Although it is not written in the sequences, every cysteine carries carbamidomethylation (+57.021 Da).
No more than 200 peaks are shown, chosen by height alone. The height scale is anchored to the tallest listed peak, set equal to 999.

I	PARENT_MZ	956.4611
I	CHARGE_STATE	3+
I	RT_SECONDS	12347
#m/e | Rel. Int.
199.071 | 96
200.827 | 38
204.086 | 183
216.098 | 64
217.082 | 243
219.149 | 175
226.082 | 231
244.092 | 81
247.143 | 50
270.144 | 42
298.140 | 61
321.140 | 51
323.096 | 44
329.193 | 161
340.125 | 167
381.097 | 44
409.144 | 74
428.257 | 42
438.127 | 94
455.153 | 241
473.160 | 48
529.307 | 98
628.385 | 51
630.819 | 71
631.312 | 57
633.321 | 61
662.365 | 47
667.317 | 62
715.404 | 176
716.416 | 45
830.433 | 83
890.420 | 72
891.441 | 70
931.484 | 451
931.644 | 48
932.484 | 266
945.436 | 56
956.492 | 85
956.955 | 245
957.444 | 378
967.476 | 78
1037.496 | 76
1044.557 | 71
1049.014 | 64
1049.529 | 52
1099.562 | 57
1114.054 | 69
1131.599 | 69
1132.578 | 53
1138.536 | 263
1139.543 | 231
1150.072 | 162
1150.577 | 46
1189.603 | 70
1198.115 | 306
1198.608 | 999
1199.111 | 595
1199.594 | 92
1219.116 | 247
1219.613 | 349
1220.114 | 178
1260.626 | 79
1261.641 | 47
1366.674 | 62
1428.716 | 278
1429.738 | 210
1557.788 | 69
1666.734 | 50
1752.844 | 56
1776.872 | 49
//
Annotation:
329.193 → y3
428.257 → y4
529.307 → y5
628.385 → y6
715.404 → y7
830.433 → y8
931.484 → y9
1044.557 → y10
1131.599 → y11
1260.626 → y12
630.819 → y12++
1428.716 → y14
1198.115 → y24++
244.092 → b2
473.160 → b4
1189.603 → y24-NH3++
226.082 → b2-H2O
340.125 → b3-H2O
455.153 → b4-H2O
216.098 → a2
298.140 → int(PAE)
932.484 → y9 M+1
Match: ENNDPTTLTTSHGAPAESITDSVTVGPR
Match confidence: 90%
Lower-ranked matches: none close
Calculated monoisotopic mass: 2866.3581 Da
Mass error: +1.2 ppm
Explained intensity: 33%
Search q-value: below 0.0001
Observed mass: 2866.361 Da

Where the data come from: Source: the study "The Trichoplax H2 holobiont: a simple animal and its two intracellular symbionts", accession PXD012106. Derived from Trichoplax sp. H2. Sample details: material: whole animals. Digestion enzyme: trypsin. Fragmentation was carried out by HCD, with Q Exactive as the instrument.